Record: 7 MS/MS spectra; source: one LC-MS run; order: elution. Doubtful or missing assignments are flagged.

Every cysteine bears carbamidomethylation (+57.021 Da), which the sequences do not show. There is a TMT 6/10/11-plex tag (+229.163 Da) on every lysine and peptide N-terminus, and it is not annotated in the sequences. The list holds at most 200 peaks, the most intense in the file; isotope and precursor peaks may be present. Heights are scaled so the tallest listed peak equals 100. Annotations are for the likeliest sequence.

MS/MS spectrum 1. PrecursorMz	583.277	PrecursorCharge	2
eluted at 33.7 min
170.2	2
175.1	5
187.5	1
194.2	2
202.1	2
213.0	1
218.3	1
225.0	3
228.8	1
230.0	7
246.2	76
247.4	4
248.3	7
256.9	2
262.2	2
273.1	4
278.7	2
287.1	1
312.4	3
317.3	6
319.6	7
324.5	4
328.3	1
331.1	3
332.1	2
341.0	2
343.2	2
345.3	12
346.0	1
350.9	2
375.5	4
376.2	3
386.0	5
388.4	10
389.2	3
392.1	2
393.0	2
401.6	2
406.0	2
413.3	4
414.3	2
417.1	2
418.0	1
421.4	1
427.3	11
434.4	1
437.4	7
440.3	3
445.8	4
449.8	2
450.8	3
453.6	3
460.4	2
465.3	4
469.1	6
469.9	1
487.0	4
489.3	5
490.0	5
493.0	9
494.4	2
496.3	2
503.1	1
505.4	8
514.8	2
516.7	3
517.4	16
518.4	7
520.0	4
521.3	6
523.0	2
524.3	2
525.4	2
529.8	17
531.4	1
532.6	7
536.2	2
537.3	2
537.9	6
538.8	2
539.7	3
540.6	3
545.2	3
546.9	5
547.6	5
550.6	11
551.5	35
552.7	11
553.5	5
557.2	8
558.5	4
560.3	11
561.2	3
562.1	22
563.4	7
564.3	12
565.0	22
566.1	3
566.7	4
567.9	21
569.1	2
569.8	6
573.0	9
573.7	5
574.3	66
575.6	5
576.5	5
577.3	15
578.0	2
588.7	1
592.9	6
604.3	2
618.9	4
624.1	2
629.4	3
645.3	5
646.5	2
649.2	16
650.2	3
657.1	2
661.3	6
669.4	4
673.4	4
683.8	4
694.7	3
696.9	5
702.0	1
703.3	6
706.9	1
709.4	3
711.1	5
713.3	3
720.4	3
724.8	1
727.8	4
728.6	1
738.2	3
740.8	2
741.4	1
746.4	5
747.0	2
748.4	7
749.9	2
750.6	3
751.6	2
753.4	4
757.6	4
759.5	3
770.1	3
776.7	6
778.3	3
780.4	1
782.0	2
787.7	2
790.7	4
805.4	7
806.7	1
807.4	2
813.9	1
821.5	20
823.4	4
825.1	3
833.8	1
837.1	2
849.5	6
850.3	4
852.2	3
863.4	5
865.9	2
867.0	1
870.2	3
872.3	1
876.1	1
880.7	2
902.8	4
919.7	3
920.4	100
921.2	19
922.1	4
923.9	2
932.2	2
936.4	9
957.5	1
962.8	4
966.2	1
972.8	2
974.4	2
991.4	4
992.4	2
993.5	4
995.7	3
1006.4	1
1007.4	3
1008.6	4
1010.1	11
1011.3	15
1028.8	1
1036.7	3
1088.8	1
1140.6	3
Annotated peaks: {"175.1": "y1", "246.2": "y2", "517.4": "y5", "821.5": "y8", "345.3": "b1", "489.3": "b3", "748.4": "b5", "805.4": "b6", "920.4": "b7", "991.4": "b8", "746.4": "y7-H2O", "317.3": "a1", "574.3": "precursor-H2O++", "518.4": "y5 M+1", "921.2": "b7 M+1", "992.4": "b8 M+1"}
Proposed sequence: DGSCVGDAR
Est. probability: 80%
Next best: something unlisted, 20%

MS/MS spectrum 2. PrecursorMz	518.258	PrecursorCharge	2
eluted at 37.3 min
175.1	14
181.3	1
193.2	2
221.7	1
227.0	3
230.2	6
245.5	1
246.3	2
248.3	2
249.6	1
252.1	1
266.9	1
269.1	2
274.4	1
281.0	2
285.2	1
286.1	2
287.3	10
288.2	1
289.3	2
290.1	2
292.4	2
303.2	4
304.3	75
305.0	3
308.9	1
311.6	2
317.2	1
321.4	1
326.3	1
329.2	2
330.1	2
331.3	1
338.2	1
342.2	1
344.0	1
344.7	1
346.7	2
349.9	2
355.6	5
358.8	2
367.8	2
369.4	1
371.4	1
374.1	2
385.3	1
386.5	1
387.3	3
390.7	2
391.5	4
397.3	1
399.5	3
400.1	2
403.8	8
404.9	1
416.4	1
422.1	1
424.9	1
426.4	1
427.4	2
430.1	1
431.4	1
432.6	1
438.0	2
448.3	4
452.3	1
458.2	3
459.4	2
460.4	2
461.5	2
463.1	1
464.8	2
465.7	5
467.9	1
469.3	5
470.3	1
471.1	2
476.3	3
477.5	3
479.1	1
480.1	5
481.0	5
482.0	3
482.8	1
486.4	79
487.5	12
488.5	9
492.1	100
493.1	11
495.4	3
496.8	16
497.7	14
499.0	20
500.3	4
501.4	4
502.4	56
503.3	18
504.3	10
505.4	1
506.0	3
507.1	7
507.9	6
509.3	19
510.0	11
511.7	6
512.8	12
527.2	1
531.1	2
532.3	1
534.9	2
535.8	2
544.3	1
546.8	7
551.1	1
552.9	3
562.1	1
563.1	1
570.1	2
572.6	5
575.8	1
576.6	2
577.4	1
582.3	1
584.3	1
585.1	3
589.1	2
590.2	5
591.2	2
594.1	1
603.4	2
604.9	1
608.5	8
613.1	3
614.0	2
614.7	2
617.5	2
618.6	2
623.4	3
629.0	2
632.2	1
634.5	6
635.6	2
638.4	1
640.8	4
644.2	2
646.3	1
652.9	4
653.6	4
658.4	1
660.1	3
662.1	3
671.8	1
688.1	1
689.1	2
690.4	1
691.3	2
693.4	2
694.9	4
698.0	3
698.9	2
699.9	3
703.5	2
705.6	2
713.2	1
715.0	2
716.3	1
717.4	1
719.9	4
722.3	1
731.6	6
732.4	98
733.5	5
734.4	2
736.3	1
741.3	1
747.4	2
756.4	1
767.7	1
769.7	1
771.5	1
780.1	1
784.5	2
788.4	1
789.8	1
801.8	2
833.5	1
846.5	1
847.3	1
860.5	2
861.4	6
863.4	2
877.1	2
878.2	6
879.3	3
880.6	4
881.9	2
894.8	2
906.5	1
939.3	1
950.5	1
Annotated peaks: no ion series assigned
Proposed sequence: unknown

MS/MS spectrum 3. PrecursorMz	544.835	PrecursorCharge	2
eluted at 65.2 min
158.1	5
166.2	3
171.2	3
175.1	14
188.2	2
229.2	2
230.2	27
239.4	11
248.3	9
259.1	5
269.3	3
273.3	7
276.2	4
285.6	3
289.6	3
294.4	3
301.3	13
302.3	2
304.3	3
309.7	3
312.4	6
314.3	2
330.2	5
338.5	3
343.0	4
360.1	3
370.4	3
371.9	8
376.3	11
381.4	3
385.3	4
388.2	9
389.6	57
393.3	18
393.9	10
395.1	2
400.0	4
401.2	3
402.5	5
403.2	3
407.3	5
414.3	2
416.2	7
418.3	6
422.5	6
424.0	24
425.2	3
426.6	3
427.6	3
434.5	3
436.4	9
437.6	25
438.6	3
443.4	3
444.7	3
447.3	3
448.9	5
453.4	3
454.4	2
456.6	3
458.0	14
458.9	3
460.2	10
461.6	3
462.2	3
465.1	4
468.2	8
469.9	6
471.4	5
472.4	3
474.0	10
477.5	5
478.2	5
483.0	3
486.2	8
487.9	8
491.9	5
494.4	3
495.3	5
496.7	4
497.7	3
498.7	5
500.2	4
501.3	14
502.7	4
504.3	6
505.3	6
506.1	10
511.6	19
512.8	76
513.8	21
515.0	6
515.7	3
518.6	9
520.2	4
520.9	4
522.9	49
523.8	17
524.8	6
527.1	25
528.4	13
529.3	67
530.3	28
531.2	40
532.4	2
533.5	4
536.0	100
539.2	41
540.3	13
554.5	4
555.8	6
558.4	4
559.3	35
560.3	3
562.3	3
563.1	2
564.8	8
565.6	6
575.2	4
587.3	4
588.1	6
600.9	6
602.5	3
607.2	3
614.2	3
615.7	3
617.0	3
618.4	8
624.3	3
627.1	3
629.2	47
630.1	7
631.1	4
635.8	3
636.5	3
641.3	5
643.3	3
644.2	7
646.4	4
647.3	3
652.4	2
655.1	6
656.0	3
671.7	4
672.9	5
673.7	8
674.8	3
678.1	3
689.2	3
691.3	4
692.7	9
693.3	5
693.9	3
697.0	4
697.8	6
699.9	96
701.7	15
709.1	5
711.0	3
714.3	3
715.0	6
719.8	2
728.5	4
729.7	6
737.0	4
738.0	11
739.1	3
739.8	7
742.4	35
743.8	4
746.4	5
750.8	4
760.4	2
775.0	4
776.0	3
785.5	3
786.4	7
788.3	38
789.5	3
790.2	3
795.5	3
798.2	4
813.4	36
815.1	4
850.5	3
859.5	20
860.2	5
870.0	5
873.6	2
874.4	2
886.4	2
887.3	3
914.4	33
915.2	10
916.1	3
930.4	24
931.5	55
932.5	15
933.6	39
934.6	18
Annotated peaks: {"175.1": "y1", "460.2": "y4", "788.3": "y7", "388.2": "b2", "501.3": "b3", "629.2": "b4", "742.4": "b5", "813.4": "b6", "914.4": "b7", "360.1": "a2", "536.0": "precursor-H2O++", "630.1": "b4 M+1", "789.5": "y7 M+1"}
Proposed sequence: ASLQIATR
Est. probability: 90%
Next best: none in contention

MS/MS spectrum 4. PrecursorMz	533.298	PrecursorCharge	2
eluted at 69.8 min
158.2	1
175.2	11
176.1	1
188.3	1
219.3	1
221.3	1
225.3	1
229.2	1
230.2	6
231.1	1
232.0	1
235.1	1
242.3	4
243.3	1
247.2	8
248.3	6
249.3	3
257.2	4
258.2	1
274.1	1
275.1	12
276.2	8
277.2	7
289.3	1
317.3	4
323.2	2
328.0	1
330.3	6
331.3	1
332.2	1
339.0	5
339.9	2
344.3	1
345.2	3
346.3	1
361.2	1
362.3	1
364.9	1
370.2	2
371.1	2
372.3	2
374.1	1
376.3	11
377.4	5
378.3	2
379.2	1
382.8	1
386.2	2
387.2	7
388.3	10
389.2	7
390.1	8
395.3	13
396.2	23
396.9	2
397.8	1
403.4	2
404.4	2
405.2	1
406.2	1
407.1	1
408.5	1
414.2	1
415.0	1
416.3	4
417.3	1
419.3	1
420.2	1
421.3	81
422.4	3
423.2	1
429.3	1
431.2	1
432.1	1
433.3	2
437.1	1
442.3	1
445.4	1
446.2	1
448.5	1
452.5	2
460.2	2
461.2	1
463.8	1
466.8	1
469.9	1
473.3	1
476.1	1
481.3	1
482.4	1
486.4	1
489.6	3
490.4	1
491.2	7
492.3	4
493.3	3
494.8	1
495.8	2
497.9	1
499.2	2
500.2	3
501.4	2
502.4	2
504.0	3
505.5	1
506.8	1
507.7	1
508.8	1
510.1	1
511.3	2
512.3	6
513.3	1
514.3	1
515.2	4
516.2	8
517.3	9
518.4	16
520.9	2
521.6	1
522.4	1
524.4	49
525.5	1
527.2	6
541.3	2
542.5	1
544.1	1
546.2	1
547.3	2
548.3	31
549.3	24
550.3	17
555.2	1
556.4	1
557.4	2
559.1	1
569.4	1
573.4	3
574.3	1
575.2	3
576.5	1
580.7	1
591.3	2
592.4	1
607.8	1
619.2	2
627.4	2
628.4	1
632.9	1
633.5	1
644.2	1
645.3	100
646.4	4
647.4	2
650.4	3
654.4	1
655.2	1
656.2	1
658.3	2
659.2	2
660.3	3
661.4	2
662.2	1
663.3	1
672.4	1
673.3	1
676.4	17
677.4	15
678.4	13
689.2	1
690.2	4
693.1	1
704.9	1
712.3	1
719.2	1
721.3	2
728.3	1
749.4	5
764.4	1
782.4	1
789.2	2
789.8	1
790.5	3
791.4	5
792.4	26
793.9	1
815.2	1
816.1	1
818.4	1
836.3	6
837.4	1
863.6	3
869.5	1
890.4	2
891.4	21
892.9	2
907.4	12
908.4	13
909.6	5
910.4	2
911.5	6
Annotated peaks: {"175.2": "y1", "275.1": "y4++", "650.4": "y5", "749.4": "y6", "317.3": "b1", "416.3": "b2", "517.3": "b3", "790.5": "b5", "891.4": "b6", "372.3": "y3-NH3", "499.2": "b3-H2O", "388.3": "a2", "524.4": "precursor-H2O++", "417.3": "b2 M+1"}
Proposed sequence: SVTCITR
Est. probability: 70%
Next best: something unlisted, 30%

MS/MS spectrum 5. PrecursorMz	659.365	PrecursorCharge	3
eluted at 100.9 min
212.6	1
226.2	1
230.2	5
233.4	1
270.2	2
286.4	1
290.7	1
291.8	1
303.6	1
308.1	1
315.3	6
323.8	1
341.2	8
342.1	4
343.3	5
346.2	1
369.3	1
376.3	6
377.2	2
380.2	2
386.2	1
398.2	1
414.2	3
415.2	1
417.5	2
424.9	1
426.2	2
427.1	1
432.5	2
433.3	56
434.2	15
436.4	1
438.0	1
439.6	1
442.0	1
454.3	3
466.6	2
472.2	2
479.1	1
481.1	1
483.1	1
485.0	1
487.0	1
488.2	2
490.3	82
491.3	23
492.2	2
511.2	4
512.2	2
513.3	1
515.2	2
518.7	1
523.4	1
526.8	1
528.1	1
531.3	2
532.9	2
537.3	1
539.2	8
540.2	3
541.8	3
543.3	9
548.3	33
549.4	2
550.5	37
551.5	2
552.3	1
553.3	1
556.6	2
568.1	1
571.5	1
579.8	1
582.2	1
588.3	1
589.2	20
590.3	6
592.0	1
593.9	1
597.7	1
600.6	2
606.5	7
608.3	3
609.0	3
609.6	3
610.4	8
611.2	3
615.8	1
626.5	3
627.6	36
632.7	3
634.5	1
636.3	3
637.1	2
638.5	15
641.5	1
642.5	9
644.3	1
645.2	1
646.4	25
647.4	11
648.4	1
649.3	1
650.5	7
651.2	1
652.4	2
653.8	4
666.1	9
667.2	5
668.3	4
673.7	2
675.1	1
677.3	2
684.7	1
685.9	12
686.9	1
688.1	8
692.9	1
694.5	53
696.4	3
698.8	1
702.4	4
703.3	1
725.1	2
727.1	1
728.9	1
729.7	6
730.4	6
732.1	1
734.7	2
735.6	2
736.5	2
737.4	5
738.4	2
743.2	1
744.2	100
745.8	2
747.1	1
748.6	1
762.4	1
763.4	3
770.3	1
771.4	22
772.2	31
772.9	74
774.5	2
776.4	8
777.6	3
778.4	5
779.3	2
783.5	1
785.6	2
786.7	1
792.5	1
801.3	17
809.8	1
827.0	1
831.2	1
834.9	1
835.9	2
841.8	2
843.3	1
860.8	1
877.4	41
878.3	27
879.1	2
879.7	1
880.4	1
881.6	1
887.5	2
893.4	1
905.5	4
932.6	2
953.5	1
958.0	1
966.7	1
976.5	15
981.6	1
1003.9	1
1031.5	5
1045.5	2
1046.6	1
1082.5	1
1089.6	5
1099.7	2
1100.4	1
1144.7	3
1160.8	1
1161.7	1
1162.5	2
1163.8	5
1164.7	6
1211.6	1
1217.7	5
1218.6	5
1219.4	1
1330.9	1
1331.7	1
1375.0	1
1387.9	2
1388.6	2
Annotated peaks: no ion series assigned
Proposed sequence: no reliable match

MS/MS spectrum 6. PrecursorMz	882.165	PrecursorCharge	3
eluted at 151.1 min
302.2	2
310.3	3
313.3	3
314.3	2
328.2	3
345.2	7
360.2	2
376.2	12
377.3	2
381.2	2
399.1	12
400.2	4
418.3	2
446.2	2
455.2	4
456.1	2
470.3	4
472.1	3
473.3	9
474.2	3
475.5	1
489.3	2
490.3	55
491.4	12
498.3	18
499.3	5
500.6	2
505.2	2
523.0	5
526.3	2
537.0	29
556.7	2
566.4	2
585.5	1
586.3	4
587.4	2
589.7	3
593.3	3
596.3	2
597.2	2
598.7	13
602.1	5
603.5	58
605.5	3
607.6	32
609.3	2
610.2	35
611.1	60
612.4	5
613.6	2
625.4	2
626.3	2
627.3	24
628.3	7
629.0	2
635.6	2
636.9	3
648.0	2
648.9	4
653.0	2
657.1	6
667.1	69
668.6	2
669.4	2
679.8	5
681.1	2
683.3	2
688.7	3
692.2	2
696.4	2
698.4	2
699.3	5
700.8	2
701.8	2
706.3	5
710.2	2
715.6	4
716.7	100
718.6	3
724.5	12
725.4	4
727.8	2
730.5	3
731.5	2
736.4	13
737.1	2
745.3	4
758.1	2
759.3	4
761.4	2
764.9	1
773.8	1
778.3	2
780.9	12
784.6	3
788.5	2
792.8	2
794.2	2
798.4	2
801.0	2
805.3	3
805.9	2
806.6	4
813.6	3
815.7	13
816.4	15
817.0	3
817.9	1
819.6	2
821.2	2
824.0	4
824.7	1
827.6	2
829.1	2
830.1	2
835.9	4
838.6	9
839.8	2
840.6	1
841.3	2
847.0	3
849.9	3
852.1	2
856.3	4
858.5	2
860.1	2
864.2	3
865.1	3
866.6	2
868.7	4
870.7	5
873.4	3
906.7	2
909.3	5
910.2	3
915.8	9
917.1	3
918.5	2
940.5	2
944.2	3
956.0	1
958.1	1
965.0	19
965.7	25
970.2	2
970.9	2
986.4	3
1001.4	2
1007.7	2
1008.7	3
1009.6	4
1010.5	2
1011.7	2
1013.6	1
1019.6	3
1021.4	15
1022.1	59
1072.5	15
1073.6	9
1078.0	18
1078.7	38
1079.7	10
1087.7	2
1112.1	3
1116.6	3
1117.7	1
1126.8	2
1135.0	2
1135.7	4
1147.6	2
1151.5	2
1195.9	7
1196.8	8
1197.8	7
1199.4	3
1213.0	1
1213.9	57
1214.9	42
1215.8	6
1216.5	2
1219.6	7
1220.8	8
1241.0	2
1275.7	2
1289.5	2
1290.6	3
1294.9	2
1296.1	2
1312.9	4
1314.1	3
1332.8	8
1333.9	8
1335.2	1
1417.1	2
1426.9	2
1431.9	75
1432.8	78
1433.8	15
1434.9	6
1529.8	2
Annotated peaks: no ion series assigned
Proposed sequence: no reliable match

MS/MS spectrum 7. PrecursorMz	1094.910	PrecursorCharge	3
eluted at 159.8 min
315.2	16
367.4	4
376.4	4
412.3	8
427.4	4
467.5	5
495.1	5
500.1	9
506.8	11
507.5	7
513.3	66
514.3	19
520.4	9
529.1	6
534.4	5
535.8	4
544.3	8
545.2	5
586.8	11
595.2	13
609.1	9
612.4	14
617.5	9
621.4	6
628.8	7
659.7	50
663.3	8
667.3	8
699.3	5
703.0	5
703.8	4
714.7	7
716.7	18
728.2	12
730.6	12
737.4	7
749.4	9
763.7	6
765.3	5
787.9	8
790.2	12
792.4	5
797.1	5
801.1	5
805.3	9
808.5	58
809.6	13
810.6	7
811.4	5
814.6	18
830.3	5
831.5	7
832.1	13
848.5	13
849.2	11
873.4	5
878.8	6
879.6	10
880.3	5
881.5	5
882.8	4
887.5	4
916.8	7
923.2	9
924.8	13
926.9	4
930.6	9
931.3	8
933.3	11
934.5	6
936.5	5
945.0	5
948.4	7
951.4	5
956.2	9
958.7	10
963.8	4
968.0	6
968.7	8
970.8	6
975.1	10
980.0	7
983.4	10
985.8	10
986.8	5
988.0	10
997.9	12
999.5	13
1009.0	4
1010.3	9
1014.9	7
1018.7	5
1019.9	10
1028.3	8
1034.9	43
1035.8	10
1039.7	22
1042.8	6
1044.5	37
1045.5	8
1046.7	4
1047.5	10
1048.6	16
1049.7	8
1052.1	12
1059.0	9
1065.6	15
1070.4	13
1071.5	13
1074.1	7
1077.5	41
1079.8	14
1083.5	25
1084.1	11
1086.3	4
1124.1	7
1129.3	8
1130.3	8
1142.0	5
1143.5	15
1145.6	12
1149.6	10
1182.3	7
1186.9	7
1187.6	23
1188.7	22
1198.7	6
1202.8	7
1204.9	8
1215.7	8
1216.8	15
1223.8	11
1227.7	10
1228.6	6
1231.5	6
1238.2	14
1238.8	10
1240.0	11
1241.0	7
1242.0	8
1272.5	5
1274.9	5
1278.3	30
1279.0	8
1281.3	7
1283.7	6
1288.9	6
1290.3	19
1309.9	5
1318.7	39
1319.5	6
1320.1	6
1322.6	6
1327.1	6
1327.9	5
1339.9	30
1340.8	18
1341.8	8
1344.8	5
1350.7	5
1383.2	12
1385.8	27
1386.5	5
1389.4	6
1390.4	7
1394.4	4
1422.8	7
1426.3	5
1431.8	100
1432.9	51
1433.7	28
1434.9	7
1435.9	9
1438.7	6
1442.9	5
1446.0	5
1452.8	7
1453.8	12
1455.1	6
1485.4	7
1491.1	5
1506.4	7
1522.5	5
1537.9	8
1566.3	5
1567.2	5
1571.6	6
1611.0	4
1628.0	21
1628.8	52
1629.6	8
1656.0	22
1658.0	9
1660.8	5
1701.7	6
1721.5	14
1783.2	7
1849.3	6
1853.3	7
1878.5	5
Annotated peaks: {"315.2": "y3", "513.3": "y5", "612.4": "y6", "808.5": "y8", "879.6": "y9", "1047.5": "y11", "1215.7": "y13", "1656.0": "y17", "617.5": "b3", "730.6": "b4", "930.6": "b6", "1187.6": "b9", "1318.7": "b10", "1431.8": "b11", "1628.0": "b13", "1034.9": "b17++", "1083.5": "b18++", "1238.2": "b22++", "1385.8": "b25++", "1198.7": "y13-NH3", "999.5": "b7-H2O", "514.3": "y5 M+1", "809.6": "y8 M+1", "1319.5": "b10 M+1", "1432.9": "b11 M+1"}
Proposed sequence: EEEIAESAVMLPVPTNQPAPAAPVVPTPAQ
Est. probability: 90%
Next best: none in contention

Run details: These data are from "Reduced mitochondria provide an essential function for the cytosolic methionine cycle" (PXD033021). Sample origin: Paratrimastix pyriformis. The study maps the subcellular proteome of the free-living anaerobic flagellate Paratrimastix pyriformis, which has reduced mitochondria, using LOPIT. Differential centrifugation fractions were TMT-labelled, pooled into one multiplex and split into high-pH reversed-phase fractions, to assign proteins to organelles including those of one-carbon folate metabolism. The sample: material: cells; tmt channels: differential centrifugation subcellular fractions (LOPIT). The peptides result from digestion with trypsin. The instrument in this experiment was Orbitrap Fusion; ions were fragmented by CID. Fragments were measured at unit resolution, so match them within 0.5 m/z.